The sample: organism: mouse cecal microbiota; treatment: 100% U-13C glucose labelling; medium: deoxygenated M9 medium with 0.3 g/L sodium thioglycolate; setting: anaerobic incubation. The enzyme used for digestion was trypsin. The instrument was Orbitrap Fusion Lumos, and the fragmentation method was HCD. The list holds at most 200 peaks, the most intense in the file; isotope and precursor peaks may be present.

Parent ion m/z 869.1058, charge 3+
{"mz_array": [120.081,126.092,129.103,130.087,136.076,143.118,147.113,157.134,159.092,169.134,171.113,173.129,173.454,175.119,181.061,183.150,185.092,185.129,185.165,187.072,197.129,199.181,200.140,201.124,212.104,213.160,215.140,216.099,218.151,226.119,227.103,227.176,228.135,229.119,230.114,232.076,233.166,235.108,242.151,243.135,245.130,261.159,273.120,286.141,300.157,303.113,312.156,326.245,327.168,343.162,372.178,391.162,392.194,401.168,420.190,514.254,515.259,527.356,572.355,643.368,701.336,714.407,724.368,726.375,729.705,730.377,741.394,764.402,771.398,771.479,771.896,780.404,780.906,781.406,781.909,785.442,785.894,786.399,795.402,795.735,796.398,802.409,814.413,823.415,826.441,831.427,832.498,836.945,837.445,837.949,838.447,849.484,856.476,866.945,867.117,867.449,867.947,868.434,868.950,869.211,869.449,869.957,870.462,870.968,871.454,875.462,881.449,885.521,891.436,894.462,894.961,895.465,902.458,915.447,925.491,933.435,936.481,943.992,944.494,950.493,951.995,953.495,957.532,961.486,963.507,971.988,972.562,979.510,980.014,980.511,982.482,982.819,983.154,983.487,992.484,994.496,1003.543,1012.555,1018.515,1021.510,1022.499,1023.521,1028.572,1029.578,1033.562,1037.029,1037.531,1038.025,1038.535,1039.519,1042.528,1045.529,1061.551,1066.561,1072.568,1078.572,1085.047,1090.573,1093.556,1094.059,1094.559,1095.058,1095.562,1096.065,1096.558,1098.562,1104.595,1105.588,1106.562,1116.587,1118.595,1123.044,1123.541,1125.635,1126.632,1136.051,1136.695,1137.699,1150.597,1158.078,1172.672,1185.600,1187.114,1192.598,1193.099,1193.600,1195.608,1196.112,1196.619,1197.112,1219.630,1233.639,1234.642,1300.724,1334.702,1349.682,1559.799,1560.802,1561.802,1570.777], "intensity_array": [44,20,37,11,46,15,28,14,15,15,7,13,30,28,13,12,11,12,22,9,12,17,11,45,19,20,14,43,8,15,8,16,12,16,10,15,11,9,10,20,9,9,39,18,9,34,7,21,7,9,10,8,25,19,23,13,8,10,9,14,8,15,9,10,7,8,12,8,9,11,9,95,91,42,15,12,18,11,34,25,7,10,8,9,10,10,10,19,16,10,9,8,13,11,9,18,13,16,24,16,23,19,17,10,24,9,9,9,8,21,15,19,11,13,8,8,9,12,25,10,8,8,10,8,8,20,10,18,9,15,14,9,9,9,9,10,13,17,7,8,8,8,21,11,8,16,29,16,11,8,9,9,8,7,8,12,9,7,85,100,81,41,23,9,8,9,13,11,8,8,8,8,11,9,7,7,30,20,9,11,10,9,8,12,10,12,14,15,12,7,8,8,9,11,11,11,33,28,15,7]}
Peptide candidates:
  SQGFIDAVDIPQTETFAAAHLFAR 0.99
Modified residues: none; Formula: C118H177N31O36; Calculated monoisotopic mass: 2604.2973 Da; Share of listed intensity explained: 42%; Cleavages seen: 18 of 23; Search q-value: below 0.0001; Precursor neutral mass: 2604.296 Da; Stretches of unproven order: S1-Q2, P11-Q12, H20-A23
Peak labels: 175.12 [y1] | 643.37 [y5] | 714.41 [y6] | 785.44 [y7] | 856.48 [y8] | 1003.54 [y9] | 1104.60 [y10] | 1233.64 [y11] | 1334.70 [y12] | 1559.80 [y14] | 780.40 [y14²⁺] | 836.95 [y15²⁺] | 894.46 [y16²⁺] | 943.99 [y17²⁺] | 979.51 [y18²⁺] | 1037.03 [y19²⁺] | 1093.56 [y20²⁺] | 1195.61 [y22²⁺] | 216.10 [b2] | 273.12 [b3] | 420.19 [b4] | 933.44 [b9] | 771.40 [y14-H2O²⁺] | 1085.05 [y20-NH3²⁺] | 1187.11 [y22-NH3²⁺] | 701.34 [b7-H2O] | 392.19 [a4] | 286.14 [int(DAV)] | 300.16 [int(IDA)] | 327.17 [int(PQT)] | 401.17 [int(DAVD)] | 120.08 [imm F] | 771.90 [y14-H2O²⁺+i] | 780.91 [y14²⁺+i] | 781.41 [y14²⁺+2i] | 781.91 [y14²⁺+3i] | 837.45 [y15²⁺+i] | 837.95 [y15²⁺+2i] | 838.45 [y15²⁺+3i] | 894.96 [y16²⁺+i] | 895.47 [y16²⁺+2i] | 944.49 [y17²⁺+i] | 980.01 [y18²⁺+i] | 980.51 [y18²⁺+2i] | 1037.53 [y19²⁺+i] | 1038.03 [y19²⁺+2i] | 1038.54 [y19²⁺+3i] | 1094.06 [y20²⁺+i] | 1094.56 [y20²⁺+2i] | 1095.06 [y20²⁺+3i] | 1196.11 [y22²⁺+i] | 1196.62 [y22²⁺+2i] | 1197.11 [y22²⁺+3i] | 1234.64 [y11+i] | 1560.80 [y14+i] | 1561.80 [y14+2i]